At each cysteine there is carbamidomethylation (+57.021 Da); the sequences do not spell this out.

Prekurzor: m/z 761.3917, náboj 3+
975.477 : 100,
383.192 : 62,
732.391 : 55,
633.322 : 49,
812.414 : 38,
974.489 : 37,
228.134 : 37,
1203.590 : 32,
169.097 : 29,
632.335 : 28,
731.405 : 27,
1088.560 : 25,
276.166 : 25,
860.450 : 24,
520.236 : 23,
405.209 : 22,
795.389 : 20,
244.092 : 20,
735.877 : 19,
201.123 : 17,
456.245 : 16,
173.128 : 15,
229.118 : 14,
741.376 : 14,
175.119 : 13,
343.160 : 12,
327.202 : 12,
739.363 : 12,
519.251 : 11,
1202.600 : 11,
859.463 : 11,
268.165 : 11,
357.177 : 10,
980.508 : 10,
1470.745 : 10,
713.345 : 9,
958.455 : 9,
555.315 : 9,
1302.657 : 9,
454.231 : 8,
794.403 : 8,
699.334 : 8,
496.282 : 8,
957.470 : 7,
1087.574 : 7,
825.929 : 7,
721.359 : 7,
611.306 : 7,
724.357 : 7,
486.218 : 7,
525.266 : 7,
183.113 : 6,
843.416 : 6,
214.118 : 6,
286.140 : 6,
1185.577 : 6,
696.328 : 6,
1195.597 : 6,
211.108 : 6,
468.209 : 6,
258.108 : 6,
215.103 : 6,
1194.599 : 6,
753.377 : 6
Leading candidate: LNVEVDAAPAVDLN[+0.9840]QVLN[+0.9840]ETR
Reliability: firm, 98%
Modified residues: deamidation on N14 and deamidation on N18 | Calculated monoisotopic mass: 2281.1438 Da | Cleavages seen: 17 of 20 | Protein: Keratin, type I cuticular Ha3-II (KRT33B, Q14525) | Species: Homo sapiens | Neutral mass: 2281.153 Da | Residues the ladder does not order: L1-N2, D6-A7, P9-A10
Explained peaks: {"975.48": "y8", "383.19": "int. PAVD", "732.39": "y6", "633.32": "y5", "812.41": "b8", "228.13": "b2", "1203.59": "y10", "169.10": "int. AP", "1088.56": "y9", "276.17": "y2", "860.45": "y7", "520.24": "y4", "405.21": "y3", "795.39": "b8-17", "244.09": "int. N[+0.9840]Q", "735.88": "y13^2", "201.12": "int. VE-28", "456.25": "b4", "229.12": "int. VE", "741.38": "b7", "175.12": "y1", "343.16": "int. NVE", "327.20": "b3", "268.17": "int. PAV", "357.18": "int. LN[+0.9840]Q", "980.51": "b10", "1470.75": "y13", "958.46": "y8-17", "555.32": "b5", "1302.66": "y11", "794.40": "b8-18", "957.47": "y8-18", "611.31": "int. PAVDLN[+0.9840]", "724.36": "b7-17", "843.42": "y7-17", "214.12": "int. NV", "286.14": "int. VDA", "1185.58": "y10-18", "1195.60": "b12 isotope", "211.11": "b2-17", "258.11": "int. DAA", "215.10": "int. VD", "1194.60": "b12"}

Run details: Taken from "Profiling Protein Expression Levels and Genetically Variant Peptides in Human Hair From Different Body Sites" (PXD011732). The sample is from Homo sapiens. Enzyme: trypsin. Fragmentation: HCD; instrument: Q Exactive.